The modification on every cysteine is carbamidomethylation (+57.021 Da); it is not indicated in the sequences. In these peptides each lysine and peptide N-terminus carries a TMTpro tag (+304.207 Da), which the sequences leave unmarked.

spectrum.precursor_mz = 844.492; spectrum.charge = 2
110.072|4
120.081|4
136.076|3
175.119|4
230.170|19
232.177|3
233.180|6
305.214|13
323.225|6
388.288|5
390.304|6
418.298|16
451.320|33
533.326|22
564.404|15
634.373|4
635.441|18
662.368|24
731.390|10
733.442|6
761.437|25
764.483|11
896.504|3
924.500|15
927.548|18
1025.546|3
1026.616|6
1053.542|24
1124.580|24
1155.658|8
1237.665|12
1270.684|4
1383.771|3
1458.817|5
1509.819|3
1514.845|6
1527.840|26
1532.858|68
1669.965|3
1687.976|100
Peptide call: LDEVYEALK
Posterior probability: 0.99
Modifications: only the fixed ones; Cleavages seen: 8 of 8; Source protein: Rho family-interacting cell polarization regulator 1 (RIPOR1, A0A9F2RB80); Residues: 73-81; Precursor neutral mass: 1686.969 Da; Stretches of unproven order: none
Annotation:
m/z 136.076: Y immonium
m/z 305.214: cleaved tag
m/z 390.304: a_1
m/z 418.298: b_1
m/z 451.320: y_1
m/z 533.326: b_2
m/z 564.404: y_2
m/z 634.373: a_3
m/z 635.441: y_3
m/z 662.368: b_3
m/z 733.442: a_4
m/z 761.437: b_4
m/z 764.483: y_4
m/z 896.504: a_5
m/z 924.500: b_5
m/z 927.548: y_5
m/z 1025.546: a_6
m/z 1026.616: y_6
m/z 1053.542: b_6
m/z 1124.580: b_7
m/z 1155.658: y_7
m/z 1237.665: b_8
m/z 1270.684: y_8
m/z 1687.976: precursor

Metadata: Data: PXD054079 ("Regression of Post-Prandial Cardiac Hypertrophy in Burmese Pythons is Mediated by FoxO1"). The sample under study is from Python bivittatus. Experimental condition: material: heart ventricle tissue; mixed: pooled feeding timepoints (TMT multiplex). The enzyme used for digestion was trypsin. Spectra from Q Exactive HF-X. Multiply charged fragments may be listed at their singly charged m/z, since the data were charge-deconvoluted.